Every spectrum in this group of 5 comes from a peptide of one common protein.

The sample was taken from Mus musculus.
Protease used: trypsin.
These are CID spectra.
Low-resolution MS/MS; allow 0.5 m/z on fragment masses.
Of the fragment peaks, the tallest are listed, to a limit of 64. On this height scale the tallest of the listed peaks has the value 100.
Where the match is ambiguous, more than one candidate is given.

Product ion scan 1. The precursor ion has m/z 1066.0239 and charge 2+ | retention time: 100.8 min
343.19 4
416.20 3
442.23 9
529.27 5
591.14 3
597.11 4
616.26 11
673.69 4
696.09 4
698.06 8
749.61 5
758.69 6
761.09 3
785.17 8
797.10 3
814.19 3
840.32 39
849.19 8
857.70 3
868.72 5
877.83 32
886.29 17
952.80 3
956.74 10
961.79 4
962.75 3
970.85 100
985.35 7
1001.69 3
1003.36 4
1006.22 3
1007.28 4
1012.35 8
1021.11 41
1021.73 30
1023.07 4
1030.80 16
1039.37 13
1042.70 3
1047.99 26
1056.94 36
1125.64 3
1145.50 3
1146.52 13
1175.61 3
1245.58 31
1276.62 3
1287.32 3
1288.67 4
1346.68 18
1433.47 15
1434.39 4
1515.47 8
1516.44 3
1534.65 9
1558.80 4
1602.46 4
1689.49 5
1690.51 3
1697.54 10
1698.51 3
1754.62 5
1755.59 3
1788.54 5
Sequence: (+229.16)-LVSSPC(+57.02)C(+57.02)IVTSTYGWTA [99%]
Annotated peaks: 343.19 is b1 | 416.20 is y4-H2O | 442.23 is b2 | 529.27 is b3 | 597.11 is y5 | 616.26 is b4 | 698.06 is y6 | 785.17 is y7 | 886.29 is y8 | 985.35 is y9 | 1056.94 is parent-H2O²⁺ | 1146.52 is b8 | 1245.58 is b9 | 1346.68 is b10 | 1433.47 is b11 | 1434.39 is b11+i | 1515.47 is y13 | 1516.44 is y13+i | 1534.65 is b12 | 1602.46 is y14 | 1689.49 is y15 | 1690.51 is y15+i | 1697.54 is b13 | 1698.51 is b13+i | 1754.62 is b14 | 1755.59 is b14+i | 1788.54 is y16

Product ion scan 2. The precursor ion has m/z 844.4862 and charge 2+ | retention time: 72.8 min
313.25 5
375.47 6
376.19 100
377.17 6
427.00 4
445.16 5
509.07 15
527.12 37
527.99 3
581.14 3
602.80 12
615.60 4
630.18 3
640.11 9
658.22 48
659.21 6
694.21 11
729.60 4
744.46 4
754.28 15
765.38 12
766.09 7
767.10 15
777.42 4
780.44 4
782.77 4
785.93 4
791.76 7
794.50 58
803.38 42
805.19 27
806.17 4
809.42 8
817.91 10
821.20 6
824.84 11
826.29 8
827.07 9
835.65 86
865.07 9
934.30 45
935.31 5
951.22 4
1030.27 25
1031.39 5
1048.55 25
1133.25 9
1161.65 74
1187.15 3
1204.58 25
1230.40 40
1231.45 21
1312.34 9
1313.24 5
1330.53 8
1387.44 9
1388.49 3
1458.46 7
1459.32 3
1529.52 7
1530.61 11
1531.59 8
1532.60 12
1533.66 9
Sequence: (+229.16)-AK(+229.16)FENLC(+47.98)K(+229.16) [90%]
Annotated peaks: 376.19 is y1 | 377.17 is y1+i | 509.07 is y2-H2O | 527.12 is y2 | 527.99 is y2+i | 630.18 is a2 | 640.11 is y3 | 658.22 is b2 | 659.21 is b2+i | 694.21 is y7²⁺ | 754.28 is y4 | 777.42 is a3 | 805.19 is b3 | 806.17 is b3+i | 835.65 is parent-H2O²⁺ | 934.30 is b4 | 935.31 is b4+i | 1030.27 is y6 | 1048.55 is b5 | 1161.65 is b6 | 1312.34 is b7 | 1313.24 is b7+i | 1387.44 is y7 | 1388.49 is y7+i

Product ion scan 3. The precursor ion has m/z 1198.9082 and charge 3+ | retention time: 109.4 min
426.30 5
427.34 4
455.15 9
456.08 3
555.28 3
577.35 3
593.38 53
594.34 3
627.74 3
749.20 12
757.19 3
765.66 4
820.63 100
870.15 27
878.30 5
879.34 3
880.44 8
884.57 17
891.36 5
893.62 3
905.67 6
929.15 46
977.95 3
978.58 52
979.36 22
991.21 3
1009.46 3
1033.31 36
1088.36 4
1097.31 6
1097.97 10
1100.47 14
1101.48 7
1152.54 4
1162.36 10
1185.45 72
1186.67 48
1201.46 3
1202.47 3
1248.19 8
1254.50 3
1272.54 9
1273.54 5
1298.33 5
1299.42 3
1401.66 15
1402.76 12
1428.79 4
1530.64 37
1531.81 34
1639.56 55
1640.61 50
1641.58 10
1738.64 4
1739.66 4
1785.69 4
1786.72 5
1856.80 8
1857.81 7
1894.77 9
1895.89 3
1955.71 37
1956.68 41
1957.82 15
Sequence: (+229.16)-LGIDEDEVTAEEPSAAVPDEIPPLEGDEDASR [99%]
Annotated peaks: 593.38 is y11²⁺ | 749.20 is y7 | 820.63 is y15²⁺ | 870.15 is y16²⁺ | 878.30 is y8 | 879.34 is y8+i | 929.15 is b16²⁺ | 978.58 is b17²⁺ | 991.21 is y9 | 1033.31 is y20²⁺ | 1088.36 is y10 | 1097.97 is y21²⁺ | 1100.47 is b8 | 1101.48 is b8+i | 1162.36 is y22²⁺ | 1185.45 is y11 | 1201.46 is b9 | 1248.19 is y24²⁺ | 1272.54 is b10 | 1273.54 is b10+i | 1401.66 is b11 | 1402.76 is b11+i | 1530.64 is b12 | 1531.81 is b12+i | 1639.56 is y15 | 1640.61 is y15+i | 1738.64 is y16 | 1739.66 is y16+i | 1785.69 is b15 | 1786.72 is b15+i | 1856.80 is b16 | 1857.81 is b16+i

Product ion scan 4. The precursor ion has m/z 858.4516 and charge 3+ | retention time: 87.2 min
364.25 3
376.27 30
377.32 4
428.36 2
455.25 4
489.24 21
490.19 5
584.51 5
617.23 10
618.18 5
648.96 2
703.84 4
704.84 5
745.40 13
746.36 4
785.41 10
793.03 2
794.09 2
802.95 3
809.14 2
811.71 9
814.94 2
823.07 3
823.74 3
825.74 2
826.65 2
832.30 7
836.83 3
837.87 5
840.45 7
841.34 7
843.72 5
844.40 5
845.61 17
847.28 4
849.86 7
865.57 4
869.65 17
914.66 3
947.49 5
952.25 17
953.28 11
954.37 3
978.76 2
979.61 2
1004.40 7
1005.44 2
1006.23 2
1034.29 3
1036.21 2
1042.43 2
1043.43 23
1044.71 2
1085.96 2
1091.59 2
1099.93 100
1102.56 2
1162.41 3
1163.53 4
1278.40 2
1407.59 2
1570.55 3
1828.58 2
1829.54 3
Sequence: (+229.16)-VVYMTEPIDEYC(+57.02)VQQLK(+229.16) [99%]
Annotated peaks: 376.27 is y1 | 377.32 is y1+i | 489.24 is y2 | 490.19 is y2+i | 617.23 is y3 | 618.18 is y3+i | 648.96 is y8²⁺ | 703.84 is b10²⁺ | 745.40 is y4 | 746.36 is y4+i | 785.41 is b11²⁺ | 811.71 is y11²⁺ | 844.40 is y5 | 952.25 is b6 | 953.28 is b6+i | 978.76 is b14²⁺ | 1004.40 is y6 | 1005.44 is y6+i | 1043.43 is b15²⁺ | 1099.93 is b16²⁺ | 1162.41 is b8 | 1828.58 is b13 | 1829.54 is b13+i

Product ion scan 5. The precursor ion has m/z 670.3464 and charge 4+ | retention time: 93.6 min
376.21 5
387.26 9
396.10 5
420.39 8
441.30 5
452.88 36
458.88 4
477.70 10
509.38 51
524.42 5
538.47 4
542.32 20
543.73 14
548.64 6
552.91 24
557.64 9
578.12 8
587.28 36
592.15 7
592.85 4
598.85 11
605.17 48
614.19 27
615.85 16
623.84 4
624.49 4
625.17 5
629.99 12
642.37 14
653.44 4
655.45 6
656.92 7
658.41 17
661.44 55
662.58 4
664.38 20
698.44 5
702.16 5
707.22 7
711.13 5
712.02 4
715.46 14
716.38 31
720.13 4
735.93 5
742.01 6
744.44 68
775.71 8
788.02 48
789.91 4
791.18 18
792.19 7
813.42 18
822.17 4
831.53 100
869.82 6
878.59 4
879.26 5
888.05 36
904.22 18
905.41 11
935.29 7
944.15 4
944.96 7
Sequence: (+229.16)-LFETALLSSGFSLEDPQTHSNR [99%]
Annotated peaks: 477.70 is y8²⁺ or y12³⁺ | 542.32 is y9²⁺ | 598.85 is y10²⁺ | 614.19 is y5 | 629.99 is y17³⁺ | 642.37 is y11²⁺ | 702.16 is b4-H2O | 715.46 is y12²⁺ | 720.13 is b4 | 744.44 is y13²⁺ | 788.02 is y14²⁺ | 791.18 is b5 | 792.19 is b5+i | 831.53 is y15²⁺ | 888.05 is y16²⁺ | 904.22 is b6 | 905.41 is b6+i

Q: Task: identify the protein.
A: Heat shock protein HSP 90-beta (Hsp90ab1, P11499).

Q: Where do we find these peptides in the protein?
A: VVYMTEPIDEYCVQQLK (510-526), AKFENLCK (558-565), LVSSPCCIVTSTYGWTA (584-600), LFETALLSSGFSLEDPQTHSNR (658-679), LGIDEDEVTAEEPSAAVPDEIPPLEGDEDASR (688-719).

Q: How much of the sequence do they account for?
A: The covered part amounts to 96 of 724 residues (13%).